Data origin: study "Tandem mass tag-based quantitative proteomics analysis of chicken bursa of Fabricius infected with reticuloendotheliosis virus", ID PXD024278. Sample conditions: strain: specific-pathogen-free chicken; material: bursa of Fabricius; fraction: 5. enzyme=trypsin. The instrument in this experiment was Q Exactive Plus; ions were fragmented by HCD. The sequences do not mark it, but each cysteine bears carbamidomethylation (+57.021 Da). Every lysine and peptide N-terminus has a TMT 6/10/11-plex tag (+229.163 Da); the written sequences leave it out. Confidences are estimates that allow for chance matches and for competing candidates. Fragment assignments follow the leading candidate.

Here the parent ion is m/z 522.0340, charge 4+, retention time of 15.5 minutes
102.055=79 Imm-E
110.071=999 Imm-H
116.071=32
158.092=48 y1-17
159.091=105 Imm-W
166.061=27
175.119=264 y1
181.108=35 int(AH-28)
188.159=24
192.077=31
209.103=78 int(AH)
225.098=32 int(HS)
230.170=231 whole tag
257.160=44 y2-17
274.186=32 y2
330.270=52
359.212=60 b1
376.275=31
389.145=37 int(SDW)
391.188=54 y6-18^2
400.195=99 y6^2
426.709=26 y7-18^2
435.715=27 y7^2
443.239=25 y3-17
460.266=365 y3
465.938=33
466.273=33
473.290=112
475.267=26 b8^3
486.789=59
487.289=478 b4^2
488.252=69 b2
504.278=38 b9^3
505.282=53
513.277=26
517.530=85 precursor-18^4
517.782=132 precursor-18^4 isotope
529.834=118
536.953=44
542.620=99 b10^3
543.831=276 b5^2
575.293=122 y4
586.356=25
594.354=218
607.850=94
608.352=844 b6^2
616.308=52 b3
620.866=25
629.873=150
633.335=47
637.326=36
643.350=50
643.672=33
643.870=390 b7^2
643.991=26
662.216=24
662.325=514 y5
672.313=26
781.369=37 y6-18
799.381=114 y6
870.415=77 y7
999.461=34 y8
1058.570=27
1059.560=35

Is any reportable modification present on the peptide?
No, none.

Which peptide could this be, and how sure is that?
EEQKLEAHSDWVR
ID confidence: 99%
Alternatives: none in contention

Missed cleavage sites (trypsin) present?
1 missed: after K4.

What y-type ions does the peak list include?
y1, y2, y3, y4, y5, y6, y7 and y8.

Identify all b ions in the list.
b1, b2, b3, b4, b5, b6, b7, b8, b9 and b10.

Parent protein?
Protein SEC13 homolog (SEC13, A0A8V0ZWR5), residues 219 to 231.